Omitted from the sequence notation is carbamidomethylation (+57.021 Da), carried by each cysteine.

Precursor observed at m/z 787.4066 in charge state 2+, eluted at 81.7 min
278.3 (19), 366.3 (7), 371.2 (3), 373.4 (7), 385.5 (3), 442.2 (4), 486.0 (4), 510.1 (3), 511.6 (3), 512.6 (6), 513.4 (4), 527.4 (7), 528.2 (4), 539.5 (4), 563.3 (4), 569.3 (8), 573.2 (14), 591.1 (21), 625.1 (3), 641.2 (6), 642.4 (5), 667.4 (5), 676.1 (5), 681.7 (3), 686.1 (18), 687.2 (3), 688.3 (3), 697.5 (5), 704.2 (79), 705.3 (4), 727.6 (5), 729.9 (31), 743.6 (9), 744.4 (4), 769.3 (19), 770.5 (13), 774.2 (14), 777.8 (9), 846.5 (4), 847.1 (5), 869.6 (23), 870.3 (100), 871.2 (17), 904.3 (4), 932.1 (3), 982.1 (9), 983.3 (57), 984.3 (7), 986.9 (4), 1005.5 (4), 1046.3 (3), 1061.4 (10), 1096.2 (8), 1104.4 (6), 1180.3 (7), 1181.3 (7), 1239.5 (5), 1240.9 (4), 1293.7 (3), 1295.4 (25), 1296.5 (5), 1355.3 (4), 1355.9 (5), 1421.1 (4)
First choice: AFDSGIIPMEFVNK(+6.02) (confidence 99%)
Modified residues: a heavy SILAC label on K14
Formula: C66[13C]6H110N16O21S
Theoretical neutral mass: 1572.7953 Da
Bond coverage: 3 of 13
Protein's organism: Mus musculus
Measured neutral mass: 1572.799 Da
Residues whose order the peaks leave open: A1-I6, P8-E10, F11-K14
What each peak is:
- y7, 870.3
- y8, 983.3
- b6, 591.1
- b7, 704.2
- b10, 1061.4
- b6-H2O, 573.2
- b7-H2O, 686.1
- a6, 563.3
- a9, 904.3
- b7-H2O 13C, 687.2
- b7 13C, 705.3
- y7 13C, 871.2
- y8 13C, 984.3

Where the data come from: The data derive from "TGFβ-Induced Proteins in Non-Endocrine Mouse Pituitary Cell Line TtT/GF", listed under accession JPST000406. The sample derives from Mus musculus. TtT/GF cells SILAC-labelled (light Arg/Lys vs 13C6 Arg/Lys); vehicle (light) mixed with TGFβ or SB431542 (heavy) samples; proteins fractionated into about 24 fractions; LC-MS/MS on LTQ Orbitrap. Experimental condition: strain: TtT/GF; material: cultured cells; silac mix: vehicle (light) and SB431542 TGFβ receptor I inhibitor (heavy); fraction: fraction 2. Protease used: trypsin. Instrument = LTQ Orbitrap. MS2 resolution: low (0.5 m/z tolerance).